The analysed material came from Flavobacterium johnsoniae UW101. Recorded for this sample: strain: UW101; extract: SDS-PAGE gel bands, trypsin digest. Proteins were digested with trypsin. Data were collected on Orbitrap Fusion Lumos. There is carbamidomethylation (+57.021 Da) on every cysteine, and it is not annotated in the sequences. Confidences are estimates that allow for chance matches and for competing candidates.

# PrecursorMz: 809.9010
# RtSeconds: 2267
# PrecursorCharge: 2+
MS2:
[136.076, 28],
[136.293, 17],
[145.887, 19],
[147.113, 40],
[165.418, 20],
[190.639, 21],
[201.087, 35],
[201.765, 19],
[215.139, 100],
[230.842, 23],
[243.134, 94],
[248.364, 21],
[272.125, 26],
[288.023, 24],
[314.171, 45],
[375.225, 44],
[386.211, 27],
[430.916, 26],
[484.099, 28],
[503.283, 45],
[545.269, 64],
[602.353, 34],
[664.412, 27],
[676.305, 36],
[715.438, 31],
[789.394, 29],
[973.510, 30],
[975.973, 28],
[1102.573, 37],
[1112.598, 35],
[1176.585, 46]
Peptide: LEAEANEM(ox)LVQLDK [99%]
Elemental formula: C68H115N17O26S
Precursor mass error: -2.8 ppm
Intensity explained: 55%
Protein: Hypothetical lipoprotein (Fjoh_1698, A5FJ83)
Position in protein: 68-81
Taxon: Flavobacterium johnsoniae
Precursor neutral mass: 1617.787 Da
Order not shown by the fragments: L1-E2, A5-M8, L12-D13
Ion assignments: y1 (147.113), internal EA (201.087), a2 (215.139), b2 (243.134), internal AEA (272.125), b3 (314.171), y3 (375.225), y4 (503.283), y5 (602.353), y6 (715.438), y8-H2O (973.510), y10-CH4SO (1112.598), y10 (1176.585)